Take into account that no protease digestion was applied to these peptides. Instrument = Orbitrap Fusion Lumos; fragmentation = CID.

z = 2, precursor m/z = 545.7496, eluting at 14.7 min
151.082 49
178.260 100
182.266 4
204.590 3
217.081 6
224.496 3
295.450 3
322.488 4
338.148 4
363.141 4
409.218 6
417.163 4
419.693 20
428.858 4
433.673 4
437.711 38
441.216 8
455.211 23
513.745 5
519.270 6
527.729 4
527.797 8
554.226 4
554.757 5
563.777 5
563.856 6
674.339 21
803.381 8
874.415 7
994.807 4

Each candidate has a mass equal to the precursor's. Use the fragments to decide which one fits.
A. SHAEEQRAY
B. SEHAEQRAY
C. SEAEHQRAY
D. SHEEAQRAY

It's C: SEAEHQRAY. A count of matched b and y ions gives 4 for A, 7 for B, 10 for C and 4 for D.

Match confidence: almost certain, 99%
Peak assignments: 217.081 is b2, 338.148 is internal-AEH, 409.218 is y3, 417.163 is b4, 419.693 is b7 2+, 437.711 is y7 2+, 455.211 is b8 2+, 519.270 is y4-H2O, 554.226 is b5, 674.339 is y5, 803.381 is y6, 874.415 is y7